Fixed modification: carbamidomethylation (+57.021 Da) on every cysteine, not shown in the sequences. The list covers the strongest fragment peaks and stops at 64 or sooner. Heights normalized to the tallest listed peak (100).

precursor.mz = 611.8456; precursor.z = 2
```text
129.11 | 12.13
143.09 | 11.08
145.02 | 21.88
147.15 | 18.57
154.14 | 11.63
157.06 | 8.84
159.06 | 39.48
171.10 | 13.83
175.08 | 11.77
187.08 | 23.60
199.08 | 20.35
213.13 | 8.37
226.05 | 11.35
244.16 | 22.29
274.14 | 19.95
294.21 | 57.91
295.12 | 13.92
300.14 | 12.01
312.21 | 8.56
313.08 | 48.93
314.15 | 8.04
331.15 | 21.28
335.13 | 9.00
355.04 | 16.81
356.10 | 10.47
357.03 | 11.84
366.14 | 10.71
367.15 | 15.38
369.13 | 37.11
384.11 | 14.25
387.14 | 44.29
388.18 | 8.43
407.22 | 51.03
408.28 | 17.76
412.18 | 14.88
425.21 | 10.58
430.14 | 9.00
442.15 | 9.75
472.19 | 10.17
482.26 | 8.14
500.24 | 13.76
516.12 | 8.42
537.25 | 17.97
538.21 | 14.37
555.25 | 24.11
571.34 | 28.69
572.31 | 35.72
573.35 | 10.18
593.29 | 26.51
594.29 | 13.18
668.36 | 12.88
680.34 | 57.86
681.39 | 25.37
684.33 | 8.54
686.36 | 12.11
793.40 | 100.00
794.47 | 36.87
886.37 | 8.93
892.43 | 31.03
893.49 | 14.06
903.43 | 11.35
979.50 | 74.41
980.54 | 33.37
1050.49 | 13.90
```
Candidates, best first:
1. SGVSVLSWLFK - confident
Mods: none; Theoretical neutral mass: 1221.6758 Da; Intensity explained: 55%; Bonds covered: 9 of 10; From protein: Uncharacterized protein (Tery_1888, Q114D0); Position in protein: 92-102; Species: Trichodesmium erythraeum
Labelled peaks:
m/z 129.11: y1-H2O
m/z 145.02: b2
m/z 147.15: y1
m/z 159.06: Imm-W
m/z 226.05: b3-H2O
m/z 244.16: b3
m/z 294.21: y2
m/z 313.08: b4-H2O
m/z 331.15: b4
m/z 407.22: y3
m/z 408.28: y3 13C
m/z 412.18: b5-H2O
m/z 430.14: b5
m/z 593.29: y4
m/z 594.29: y4 13C
m/z 680.34: y5
m/z 681.39: y5 13C
m/z 793.40: y6
m/z 794.47: y6 13C
m/z 892.43: y7
m/z 893.49: y7 13C
m/z 979.50: y8
m/z 980.54: y8 13C

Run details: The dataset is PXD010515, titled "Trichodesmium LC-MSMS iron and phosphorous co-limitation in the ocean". Sampled organism(s): Trichodesmium erythraeum IMS101. Proteins were digested with trypsin. Spectrometer: Orbitrap Fusion. Fragment tolerance: 0.5 m/z.